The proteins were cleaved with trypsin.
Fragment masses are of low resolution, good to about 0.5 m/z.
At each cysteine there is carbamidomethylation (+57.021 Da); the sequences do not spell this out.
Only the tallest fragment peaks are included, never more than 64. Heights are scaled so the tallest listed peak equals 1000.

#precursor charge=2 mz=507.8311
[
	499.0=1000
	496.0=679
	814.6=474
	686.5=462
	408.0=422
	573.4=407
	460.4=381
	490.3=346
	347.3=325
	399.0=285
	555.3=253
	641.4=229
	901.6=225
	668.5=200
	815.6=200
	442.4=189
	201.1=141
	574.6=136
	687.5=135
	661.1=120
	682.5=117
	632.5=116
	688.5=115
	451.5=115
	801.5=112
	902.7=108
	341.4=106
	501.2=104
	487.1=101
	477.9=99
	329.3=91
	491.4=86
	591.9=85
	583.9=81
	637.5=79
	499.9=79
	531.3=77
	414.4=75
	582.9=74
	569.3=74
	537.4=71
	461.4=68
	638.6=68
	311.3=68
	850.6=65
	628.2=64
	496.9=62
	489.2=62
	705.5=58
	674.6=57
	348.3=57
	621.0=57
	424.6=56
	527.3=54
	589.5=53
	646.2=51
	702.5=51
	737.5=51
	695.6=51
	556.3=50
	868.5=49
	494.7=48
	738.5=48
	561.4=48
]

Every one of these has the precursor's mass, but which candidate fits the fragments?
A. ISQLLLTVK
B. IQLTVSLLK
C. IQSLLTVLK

Option A. Matched ions (b and y): 14 for A, 5 for B and 9 for C.

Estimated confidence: firm
Identified fragments:
m/z 201.1: b2
m/z 311.3: b3-H2O
m/z 329.3: b3 or y3-H2O
m/z 347.3: y3
m/z 408.0: y7(2+)
m/z 442.4: b4 or y4-H2O
m/z 451.5: y8(2+)
m/z 460.4: y4
m/z 461.4: y4+i
m/z 499.0: precursor-H2O(2+)
m/z 527.3: a5
m/z 537.4: b5-H2O
m/z 555.3: b5
m/z 573.4: y5
m/z 574.6: y5+i
m/z 668.5: b6
m/z 686.5: y6
m/z 687.5: y6+i
m/z 814.6: y7
m/z 815.6: y7+i
m/z 850.6: b8-H2O
m/z 868.5: b8
m/z 901.6: y8
m/z 902.7: y8+i